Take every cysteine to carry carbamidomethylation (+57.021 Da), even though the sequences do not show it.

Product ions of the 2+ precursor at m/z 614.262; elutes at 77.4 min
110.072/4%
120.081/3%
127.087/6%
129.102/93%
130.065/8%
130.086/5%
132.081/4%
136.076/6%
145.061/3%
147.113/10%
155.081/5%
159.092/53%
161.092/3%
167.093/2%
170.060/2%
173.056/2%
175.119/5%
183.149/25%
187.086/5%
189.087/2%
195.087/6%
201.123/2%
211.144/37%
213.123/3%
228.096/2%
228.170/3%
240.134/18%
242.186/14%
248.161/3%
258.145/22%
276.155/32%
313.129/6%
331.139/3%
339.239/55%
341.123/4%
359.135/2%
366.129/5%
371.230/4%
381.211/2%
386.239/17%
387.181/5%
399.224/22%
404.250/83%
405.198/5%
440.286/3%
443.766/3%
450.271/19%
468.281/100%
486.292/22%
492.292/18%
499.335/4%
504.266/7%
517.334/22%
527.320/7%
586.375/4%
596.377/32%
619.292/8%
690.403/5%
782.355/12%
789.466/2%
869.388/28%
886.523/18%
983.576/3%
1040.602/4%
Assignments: y1-H2O = 129.102 | y1-NH3 = 130.086 | imm Y = 136.076 | a2 = 145.061 | y1 = 147.113 | imm W = 159.092 | b2 = 173.056 | y2-H2O = 258.145 | y2 = 276.155 | a3 = 331.139 | b3-H2O = 341.123 | b3 = 359.135 | int SYD = 366.129 | y3 = 405.198 | y4 = 504.266 | y5 = 619.292 | y6 = 782.355 | y7 = 869.388
Peptide candidates:
1. N[+0.9840]GWSYDVEEK [98%]
PTMs: deamidation on N1
Chemical formula: C54H74N12O21
Theoretical neutral mass: 1226.5091 Da
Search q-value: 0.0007
Source protein: NADH dehydrogenase [ubiquinone] iron-sulfur protein 4, mitochondrial (Ndufs4, Q9CXZ1)
Residues: 141-150

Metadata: The sample comes from Mus musculus. Recorded for this sample: genotype: wild type; material: intestine; extract: integral membrane fraction (carbonate-extracted); time: adult. Digestion was done with trypsin.